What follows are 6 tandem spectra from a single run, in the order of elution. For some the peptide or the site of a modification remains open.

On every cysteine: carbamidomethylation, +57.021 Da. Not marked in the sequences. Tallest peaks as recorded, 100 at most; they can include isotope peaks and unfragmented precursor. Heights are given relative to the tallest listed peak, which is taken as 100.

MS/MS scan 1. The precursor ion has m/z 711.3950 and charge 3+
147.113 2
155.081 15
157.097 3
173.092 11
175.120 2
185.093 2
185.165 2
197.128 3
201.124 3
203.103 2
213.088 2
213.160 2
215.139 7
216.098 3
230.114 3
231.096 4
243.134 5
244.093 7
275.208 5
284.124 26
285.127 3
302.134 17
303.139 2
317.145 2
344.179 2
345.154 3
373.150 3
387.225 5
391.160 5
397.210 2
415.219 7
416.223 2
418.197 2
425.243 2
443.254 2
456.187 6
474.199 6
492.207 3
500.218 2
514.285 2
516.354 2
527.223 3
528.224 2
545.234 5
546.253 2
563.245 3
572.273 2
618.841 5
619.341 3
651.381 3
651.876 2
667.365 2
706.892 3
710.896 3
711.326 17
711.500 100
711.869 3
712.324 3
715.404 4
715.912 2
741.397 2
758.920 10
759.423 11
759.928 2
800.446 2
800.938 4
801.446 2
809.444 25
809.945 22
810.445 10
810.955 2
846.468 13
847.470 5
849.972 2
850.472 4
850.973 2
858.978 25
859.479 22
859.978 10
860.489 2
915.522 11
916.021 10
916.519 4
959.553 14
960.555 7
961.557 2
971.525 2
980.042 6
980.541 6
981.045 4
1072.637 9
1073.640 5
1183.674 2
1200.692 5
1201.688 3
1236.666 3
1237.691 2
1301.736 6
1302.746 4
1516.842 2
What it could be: {"ATEIVTSQTQILSNEQIKK via the M+1 peak": "99%"}
Annotation:
* 147.113 = y1
* 155.081 = b2-H2O
* 173.092 = b2
* 185.165 = internal-IV-CO
* 201.124 = internal-VT
* 203.103 = internal-TE-CO
* 213.088 = internal-TE-H2O
* 213.160 = internal-IV
* 215.139 = internal-EI-CO
* 216.098 = internal-SQ
* 230.114 = internal-QT
* 231.096 = internal-TE
* 243.134 = internal-EI
* 244.093 = internal-NE
* 275.208 = y2
* 284.124 = b3-H2O
* 285.127 = b3-H2O 13C
* 302.134 = b3
* 303.139 = b3 13C
* 317.145 = internal-TSQ
* 344.179 = internal-TEI
* 387.225 = a4
* 397.210 = b4-H2O
* 415.219 = b4
* 416.223 = b4 13C
* 514.285 = b5
* 516.354 = y4
* 651.381 = y11++
* 651.876 = y11++ 13C
* 706.892 = y12-NH3++
* 715.404 = y12++
* 715.912 = y12++ 13C
* 758.920 = y13++
* 759.423 = y13++ 13C
* 759.928 = y13++ 13C2
* 800.446 = y14-H2O++
* 800.938 = y14-NH3++
* 801.446 = y14-NH3++ 13C
* 809.444 = y14++
* 809.945 = y14++ 13C
* 810.445 = y14++ 13C2
* 846.468 = y7
* 847.470 = y7 13C
* 849.972 = y15-H2O++
* 850.472 = y15-NH3++
* 850.973 = y15-NH3++ 13C
* 858.978 = y15++
* 859.479 = y15++ 13C
* 859.978 = y15++ 13C2
* 915.522 = y16++
* 916.021 = y16++ 13C
* 916.519 = y16++ 13C2
* 959.553 = y8
* 960.555 = y8 13C
* 961.557 = y8 13C2
* 971.525 = y17-NH3++
* 980.042 = y17++
* 980.541 = y17++ 13C
* 981.045 = y17++ 13C2
* 1072.637 = y9
* 1073.640 = y9 13C
* 1183.674 = y10-NH3
* 1200.692 = y10
* 1201.688 = y10 13C
* 1301.736 = y11
* 1302.746 = y11 13C
* 1516.842 = y13

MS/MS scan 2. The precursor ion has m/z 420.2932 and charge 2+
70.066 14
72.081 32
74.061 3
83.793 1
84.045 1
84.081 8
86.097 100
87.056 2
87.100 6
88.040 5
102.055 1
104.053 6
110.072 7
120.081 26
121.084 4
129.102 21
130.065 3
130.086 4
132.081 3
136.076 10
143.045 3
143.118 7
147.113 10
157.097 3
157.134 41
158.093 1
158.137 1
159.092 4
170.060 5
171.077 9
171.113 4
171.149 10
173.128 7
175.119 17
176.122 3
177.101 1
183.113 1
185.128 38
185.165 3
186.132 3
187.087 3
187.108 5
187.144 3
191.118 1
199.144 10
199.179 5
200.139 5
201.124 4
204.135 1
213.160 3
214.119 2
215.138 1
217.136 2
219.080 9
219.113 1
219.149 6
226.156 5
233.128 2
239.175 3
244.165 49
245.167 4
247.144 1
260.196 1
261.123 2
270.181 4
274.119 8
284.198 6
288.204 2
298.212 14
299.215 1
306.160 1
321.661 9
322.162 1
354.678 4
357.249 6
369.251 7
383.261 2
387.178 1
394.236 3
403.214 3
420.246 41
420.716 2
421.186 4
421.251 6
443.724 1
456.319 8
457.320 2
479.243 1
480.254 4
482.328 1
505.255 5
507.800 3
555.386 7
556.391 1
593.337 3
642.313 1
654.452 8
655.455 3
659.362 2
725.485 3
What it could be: {"LAVVVIPK via the M+1 peak": "99%"}
Annotation:
* 70.066 = imm P
* 72.081 = imm V
* 84.081 = imm K-NH3
* 86.097 = imm L/I
* 87.100 = imm L/I 13C
* 129.102 = y1-H2O
* 130.086 = y1-NH3
* 143.118 = internal-AV-CO
* 147.113 = y1
* 157.134 = a2
* 158.137 = a2 13C
* 171.113 = internal-AV
* 171.149 = internal-VV-CO
* 185.128 = b2
* 185.165 = internal-VI-CO
* 186.132 = b2 13C
* 199.144 = internal-VV
* 213.160 = internal-VI
* 226.156 = y2-H2O
* 244.165 = y2
* 245.167 = y2 13C
* 270.181 = internal-AVV
* 284.198 = b3
* 298.212 = internal-VVV
* 299.215 = internal-VVV 13C
* 357.249 = y3
* 369.251 = internal-AVVV
* 383.261 = b4
* 456.319 = y4
* 457.320 = y4 13C
* 482.328 = b5
* 555.386 = y5
* 556.391 = y5 13C
* 654.452 = y6
* 655.455 = y6 13C
* 725.485 = y7

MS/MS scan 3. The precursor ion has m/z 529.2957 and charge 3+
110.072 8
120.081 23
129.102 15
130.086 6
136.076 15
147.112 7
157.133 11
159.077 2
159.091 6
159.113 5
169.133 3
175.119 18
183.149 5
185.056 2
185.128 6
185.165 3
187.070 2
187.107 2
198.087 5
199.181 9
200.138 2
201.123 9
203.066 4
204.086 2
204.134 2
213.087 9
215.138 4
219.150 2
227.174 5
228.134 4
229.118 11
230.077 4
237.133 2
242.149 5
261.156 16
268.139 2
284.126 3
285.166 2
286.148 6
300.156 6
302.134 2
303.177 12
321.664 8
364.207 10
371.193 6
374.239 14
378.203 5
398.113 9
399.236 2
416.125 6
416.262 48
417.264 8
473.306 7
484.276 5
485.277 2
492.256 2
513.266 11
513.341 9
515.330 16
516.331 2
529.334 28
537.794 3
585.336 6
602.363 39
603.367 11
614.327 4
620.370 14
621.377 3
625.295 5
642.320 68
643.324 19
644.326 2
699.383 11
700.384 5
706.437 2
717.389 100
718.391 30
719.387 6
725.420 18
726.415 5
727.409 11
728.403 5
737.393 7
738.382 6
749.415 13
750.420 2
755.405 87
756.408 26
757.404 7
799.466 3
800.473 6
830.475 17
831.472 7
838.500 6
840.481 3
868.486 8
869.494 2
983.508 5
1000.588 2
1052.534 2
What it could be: {"QRIDELIDSVLQR via the M+1 peak": "99%"}
Annotation:
* 159.113 = internal-SV-CO
* 175.119 = y1
* 185.056 = internal-DS-H2O
* 187.107 = internal-SV
* 199.181 = internal-LI-CO
* 201.123 = internal-ID-CO
* 203.066 = internal-DS
* 227.174 = internal-LI
* 229.118 = internal-ID
* 242.149 = internal-LQ
* 268.139 = b2-NH3
* 284.126 = internal-DSV-H2O
* 285.166 = b2
* 286.148 = y2-NH3
* 302.134 = internal-DSV
* 303.177 = y2
* 321.664 = b5++
* 378.203 = b6++
* 399.236 = y3-NH3
* 416.262 = y3
* 417.264 = y3 13C
* 492.256 = b8++
* 515.330 = y4
* 516.331 = y4 13C
* 585.336 = y5-NH3
* 602.363 = y5
* 603.367 = y5 13C
* 614.327 = a5
* 625.295 = b5-NH3
* 642.320 = b5
* 643.324 = b5 13C
* 644.326 = b5 13C2
* 699.383 = y6-H2O
* 700.384 = y6-H2O 13C
* 717.389 = y6
* 718.391 = y6 13C
* 727.409 = a6
* 737.393 = b6-H2O
* 738.382 = b6-NH3
* 755.405 = b6
* 756.408 = b6 13C
* 830.475 = y7
* 831.472 = y7 13C
* 868.486 = b7
* 869.494 = b7 13C
* 983.508 = b8
* 1052.534 = b9-H2O

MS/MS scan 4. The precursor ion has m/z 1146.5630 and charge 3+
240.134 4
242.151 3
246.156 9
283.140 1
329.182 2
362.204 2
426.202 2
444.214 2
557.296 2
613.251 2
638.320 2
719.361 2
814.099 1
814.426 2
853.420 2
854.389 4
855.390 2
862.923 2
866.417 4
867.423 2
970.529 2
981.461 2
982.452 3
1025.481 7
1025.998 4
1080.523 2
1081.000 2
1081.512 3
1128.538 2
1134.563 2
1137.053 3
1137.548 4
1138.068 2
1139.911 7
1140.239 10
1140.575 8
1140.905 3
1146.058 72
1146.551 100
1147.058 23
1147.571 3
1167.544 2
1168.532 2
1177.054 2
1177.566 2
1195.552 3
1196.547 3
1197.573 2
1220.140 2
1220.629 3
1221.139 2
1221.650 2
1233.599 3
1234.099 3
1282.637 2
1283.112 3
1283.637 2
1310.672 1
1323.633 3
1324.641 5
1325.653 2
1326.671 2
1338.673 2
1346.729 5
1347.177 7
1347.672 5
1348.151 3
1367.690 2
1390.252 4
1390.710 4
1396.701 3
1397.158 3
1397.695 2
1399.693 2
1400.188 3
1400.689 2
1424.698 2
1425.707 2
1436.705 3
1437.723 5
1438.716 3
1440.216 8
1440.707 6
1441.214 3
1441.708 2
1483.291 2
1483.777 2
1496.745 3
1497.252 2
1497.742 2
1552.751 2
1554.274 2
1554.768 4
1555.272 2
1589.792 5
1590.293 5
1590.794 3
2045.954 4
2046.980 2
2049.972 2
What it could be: {"EKADLSVQVIQ(deam)LSERLEEAEGGAESQFETNK via the M+2 peak": "60%", "EKADLSVQVIQLSERLEEAEGGAESQ(deam)FETNK via the M+2 peak": "25%"}
Annotation (top candidate):
* 240.134 = b2-H2O
* 329.182 = b3
* 362.204 = y3
* 426.202 = b4-H2O
* 444.214 = b4
* 557.296 = b5
* 638.320 = y5
* 853.420 = y7
* 970.529 = b9
* 982.452 = y8
* 1139.911 = precursor-H2O+++
* 1140.239 = precursor-H2O+++ 13C
* 1140.575 = precursor-H2O+++ 13C2
* 1140.905 = precursor-H2O+++ 13C3
* 1167.544 = y11
* 1168.532 = y21-NH3++
* 1177.054 = y21++
* 1177.566 = y21++ 13C
* 1233.599 = y22++
* 1234.099 = y22++ 13C
* 1283.112 = y23++
* 1283.637 = b24-NH3++
* 1338.673 = y24-NH3++
* 1347.177 = y24++
* 1347.672 = y24++ 13C
* 1390.710 = b26-H2O++
* 1396.701 = y25++
* 1399.693 = b26++
* 1400.188 = b26++ 13C
* 1400.689 = b26++ 13C2
* 1440.216 = y26++
* 1440.707 = y26++ 13C
* 1441.214 = y26++ 13C2
* 1441.708 = y26++ 13C3
* 1496.745 = y27++
* 1497.252 = y27++ 13C
* 1497.742 = y27++ 13C2
* 1554.274 = y28++
* 1554.768 = y28++ 13C
* 1555.272 = y28++ 13C2
* 1589.792 = y29++
* 1590.293 = y29++ 13C
* 1590.794 = y29++ 13C2

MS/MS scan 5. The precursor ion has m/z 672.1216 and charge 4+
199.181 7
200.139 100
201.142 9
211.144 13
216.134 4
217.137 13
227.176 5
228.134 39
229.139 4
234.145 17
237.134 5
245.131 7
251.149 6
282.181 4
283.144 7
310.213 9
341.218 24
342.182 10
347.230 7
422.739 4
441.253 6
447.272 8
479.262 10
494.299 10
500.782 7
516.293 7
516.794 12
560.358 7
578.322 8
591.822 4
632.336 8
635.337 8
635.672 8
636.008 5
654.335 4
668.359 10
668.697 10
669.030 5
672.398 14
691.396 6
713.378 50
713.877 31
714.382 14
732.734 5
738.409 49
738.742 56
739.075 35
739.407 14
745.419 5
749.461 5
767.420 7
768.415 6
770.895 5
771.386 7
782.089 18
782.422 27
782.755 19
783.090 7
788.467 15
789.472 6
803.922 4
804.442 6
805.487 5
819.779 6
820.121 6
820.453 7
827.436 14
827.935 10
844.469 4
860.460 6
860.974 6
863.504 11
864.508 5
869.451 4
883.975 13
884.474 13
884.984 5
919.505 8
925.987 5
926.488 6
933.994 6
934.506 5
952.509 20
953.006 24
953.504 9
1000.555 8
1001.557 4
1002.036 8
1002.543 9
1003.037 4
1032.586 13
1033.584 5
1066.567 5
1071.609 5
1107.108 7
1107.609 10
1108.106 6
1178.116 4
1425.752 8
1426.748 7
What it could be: {"NLIMPIVHLLDPEQAHNAAIFLSK via the M+1 peak": "99%"}
Annotation:
* 199.181 = internal-LI-CO
* 200.139 = a2
* 201.142 = a2 13C
* 211.144 = internal-PI
* 216.134 = y2-H2O
* 217.137 = internal-IM-CO
* 227.176 = internal-LI
* 228.134 = b2
* 229.139 = b2 13C
* 234.145 = y2
* 237.134 = internal-VH
* 245.131 = internal-IM
* 251.149 = internal-HL
* 310.213 = internal-PIV
* 341.218 = b3
* 342.182 = internal-IMP
* 347.230 = y3
* 441.253 = internal-MPIV
* 447.272 = internal-PIVH
* 479.262 = internal-HLLD
* 494.299 = y4
* 500.782 = y9++
* 560.358 = internal-PIVHL
* 591.822 = y11-NH3++
* 635.337 = y17+++
* 635.672 = y17+++ 13C
* 636.008 = y17+++ 13C2
* 668.359 = y18+++
* 668.697 = y18+++ 13C
* 669.030 = y18+++ 13C2
* 713.378 = y13++
* 713.877 = y13++ 13C
* 714.382 = y13++ 13C2
* 738.409 = y20+++
* 738.742 = y20+++ 13C
* 739.075 = y20+++ 13C2
* 739.407 = y20+++ 13C3
* 749.461 = y7
* 770.895 = y14++
* 782.089 = y21+++
* 782.422 = y21+++ 13C
* 782.755 = y21+++ 13C2
* 783.090 = y21+++ 13C3
* 819.779 = y22+++
* 827.436 = y15++
* 827.935 = y15++ 13C
* 863.504 = y8
* 864.508 = y8 13C
* 883.975 = y16++
* 884.474 = y16++ 13C
* 952.509 = y17++
* 953.006 = y17++ 13C
* 953.504 = y17++ 13C2
* 1000.555 = y9
* 1001.557 = y9 13C
* 1002.036 = y18++
* 1002.543 = y18++ 13C
* 1003.037 = y18++ 13C2
* 1071.609 = y10
* 1107.108 = y20++
* 1107.609 = y20++ 13C
* 1108.106 = y20++ 13C2
* 1425.752 = y13
* 1426.748 = y13 13C

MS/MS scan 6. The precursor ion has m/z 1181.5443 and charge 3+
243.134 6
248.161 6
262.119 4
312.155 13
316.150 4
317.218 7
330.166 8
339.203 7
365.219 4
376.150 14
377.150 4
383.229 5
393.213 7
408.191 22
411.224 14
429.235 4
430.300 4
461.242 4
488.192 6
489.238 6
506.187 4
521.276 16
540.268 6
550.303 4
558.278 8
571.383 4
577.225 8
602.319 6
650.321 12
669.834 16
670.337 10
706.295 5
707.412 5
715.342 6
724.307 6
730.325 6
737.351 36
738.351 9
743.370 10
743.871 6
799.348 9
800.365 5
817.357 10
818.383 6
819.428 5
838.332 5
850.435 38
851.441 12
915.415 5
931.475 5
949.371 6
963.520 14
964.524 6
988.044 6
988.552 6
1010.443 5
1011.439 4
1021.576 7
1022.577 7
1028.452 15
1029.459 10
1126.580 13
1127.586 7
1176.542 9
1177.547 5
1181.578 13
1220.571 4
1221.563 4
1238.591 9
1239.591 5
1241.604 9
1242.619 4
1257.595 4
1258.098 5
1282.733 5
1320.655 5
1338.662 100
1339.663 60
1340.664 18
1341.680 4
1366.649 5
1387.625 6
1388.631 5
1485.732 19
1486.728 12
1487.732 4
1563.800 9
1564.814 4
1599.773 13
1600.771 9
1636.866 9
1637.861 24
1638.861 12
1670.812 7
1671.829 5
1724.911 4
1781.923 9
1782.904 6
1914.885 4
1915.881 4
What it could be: {"EISVEGDSPNPIQNFDEANFPDYILSEICTK via the M+1 peak": "65%", "EISVEGDSPNPIQN(deam)FDEANFPDYILSEICTK": "25%", "EISVEGDSPNPIQ(deam)NFDEANFPDYILSEICTK": "5%"}
A deamidated peptide is hard to tell from a heavier isotope of the unmodified one.
Annotation (top candidate):
* 243.134 = b2
* 248.161 = y2
* 262.119 = internal-NF
* 312.155 = b3-H2O
* 316.150 = internal-SVE
* 330.166 = b3
* 339.203 = internal-PIQ
* 376.150 = internal-PDY
* 377.150 = internal-PDY 13C
* 408.191 = y3
* 411.224 = b4-H2O
* 429.235 = b4
* 489.238 = internal-PDYI
* 506.187 = internal-NFDE
* 521.276 = y4
* 540.268 = b5-H2O
* 558.278 = b5
* 602.319 = internal-PDYIL
* 650.321 = y5
* 669.834 = y11++
* 670.337 = y11++ 13C
* 715.342 = internal-PIQNFD
* 730.325 = b7
* 737.351 = y6
* 738.351 = y6 13C
* 743.370 = y12++
* 743.871 = y12++ 13C
* 799.348 = b8-H2O
* 817.357 = b8
* 850.435 = y7
* 851.441 = y7 13C
* 963.520 = y8
* 964.524 = y8 13C
* 1010.443 = b10-H2O
* 1011.439 = b10-H2O 13C
* 1028.452 = b10
* 1029.459 = b10 13C
* 1126.580 = y9
* 1127.586 = y9 13C
* 1220.571 = b12-H2O
* 1238.591 = b12
* 1239.591 = b12 13C
* 1241.604 = y10
* 1257.595 = y21++
* 1258.098 = y21++ 13C
* 1320.655 = y11-H2O
* 1338.662 = y11
* 1339.663 = y11 13C
* 1340.664 = y11 13C2
* 1366.649 = b13
* 1485.732 = y12
* 1486.728 = y12 13C
* 1487.732 = y12 13C2
* 1599.773 = y13
* 1600.771 = y13 13C
* 1670.812 = y14
* 1671.829 = y14 13C
* 1914.885 = y16
* 1915.881 = y16 13C

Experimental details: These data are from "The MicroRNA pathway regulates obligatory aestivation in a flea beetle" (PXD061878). Sampled organism(s): Psylliodes chrysocephalus. Sample conditions: material: whole body, adult females (pool of 4). enzyme=trypsin. These are HCD spectra acquired on Q Exactive.